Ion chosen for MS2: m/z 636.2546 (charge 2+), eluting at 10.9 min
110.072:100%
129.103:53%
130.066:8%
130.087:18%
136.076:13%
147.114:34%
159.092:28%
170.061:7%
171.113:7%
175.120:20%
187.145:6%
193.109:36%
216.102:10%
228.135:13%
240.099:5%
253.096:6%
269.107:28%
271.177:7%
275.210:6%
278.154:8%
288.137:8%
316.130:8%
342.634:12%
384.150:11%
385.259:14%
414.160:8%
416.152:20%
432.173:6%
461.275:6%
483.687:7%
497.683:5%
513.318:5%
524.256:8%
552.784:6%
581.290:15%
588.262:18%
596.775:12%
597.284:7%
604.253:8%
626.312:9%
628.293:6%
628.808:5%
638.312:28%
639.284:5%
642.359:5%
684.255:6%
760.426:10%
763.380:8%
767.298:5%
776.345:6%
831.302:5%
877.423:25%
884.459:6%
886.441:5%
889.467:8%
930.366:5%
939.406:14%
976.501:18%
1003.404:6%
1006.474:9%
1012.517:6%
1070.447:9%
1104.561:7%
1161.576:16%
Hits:
#1 HMYHDM[+15.9949]YMK 99%
Elemental formula: C55H78N14O15S3 | Monoisotopic mass: 1270.4933 Da | Precursor error: +1.0 ppm | Explained intensity: 48% | Backbone bonds with an ion: 6 of 8 | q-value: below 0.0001 | Residues whose order the peaks leave open: H1-M2, H4-D5
Identified fragments: 110.072 imm. H, 129.103 y1-H2O, 147.114 y1, 269.107 b2, 416.152 b6^2+, 130.087 y1-NH3, 588.262 y4, 939.406 y7-CH4SO, 136.076 imm. Y, 342.634 b5^2+, 1070.447 y8-CH4SO, 524.256 y4-CH4SO, 278.154 y2, 604.253 parent-CH4SO^2+, 414.160 b3-H2O, 684.255 b5, 432.173 b3, 776.345 y6-CH4SO, 1003.404 y7, 497.683 b7^2+, 639.284 y5-CH4SO, 831.302 b6, 767.298 b6-CH4SO, 930.366 b7-CH4SO

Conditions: Digestion enzyme: trypsin. Peptide fragmentation: HCD.